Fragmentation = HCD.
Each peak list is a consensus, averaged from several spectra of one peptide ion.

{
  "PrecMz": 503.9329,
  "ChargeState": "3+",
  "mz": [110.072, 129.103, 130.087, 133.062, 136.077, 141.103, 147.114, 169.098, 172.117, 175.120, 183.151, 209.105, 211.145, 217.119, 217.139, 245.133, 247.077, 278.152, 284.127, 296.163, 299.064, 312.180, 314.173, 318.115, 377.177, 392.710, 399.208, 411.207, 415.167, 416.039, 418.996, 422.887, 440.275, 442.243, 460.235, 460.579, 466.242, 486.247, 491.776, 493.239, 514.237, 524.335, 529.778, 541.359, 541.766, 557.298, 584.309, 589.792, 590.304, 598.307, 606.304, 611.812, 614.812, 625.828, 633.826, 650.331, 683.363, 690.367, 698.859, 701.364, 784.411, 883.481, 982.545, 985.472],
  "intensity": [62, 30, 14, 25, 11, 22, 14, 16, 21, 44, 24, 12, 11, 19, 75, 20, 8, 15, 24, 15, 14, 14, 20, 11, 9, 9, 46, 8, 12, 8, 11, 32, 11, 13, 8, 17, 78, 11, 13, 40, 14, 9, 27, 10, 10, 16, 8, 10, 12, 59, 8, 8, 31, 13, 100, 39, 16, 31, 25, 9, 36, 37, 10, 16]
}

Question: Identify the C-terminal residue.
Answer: R = arginine.

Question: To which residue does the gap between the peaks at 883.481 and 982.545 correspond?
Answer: They sit 99.064 apart, and that matches valine (V) (residue mass 99.068).

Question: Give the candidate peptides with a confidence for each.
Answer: LPADMVVTNEKHR, confident, 99%

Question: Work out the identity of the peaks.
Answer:
| m/z | ion |
|---|---|
| 175.120 | y1 |
| 312.180 | y2 |
| 440.275 | y3 |
| 683.363 | y5 |
| 784.411 | y6 |
| 392.710 | y6++ |
| 883.481 | y7 |
| 442.243 | y7++ |
| 982.545 | y8 |
| 491.776 | y8++ |
| 557.298 | y9++ |
| 614.812 | y10++ |
| 650.331 | y11++ |
| 698.859 | y12++ |
| 466.242 | y12+++ |
| 211.145 | b2 |
| 606.304 | y10-NH3++ |
| 183.151 | a2 |
| 284.127 | internal-PAD |
| 318.115 | internal-ADM |
| 415.167 | internal-PADM |
| 514.237 | internal-PADMV |
| 110.072 | immonium H |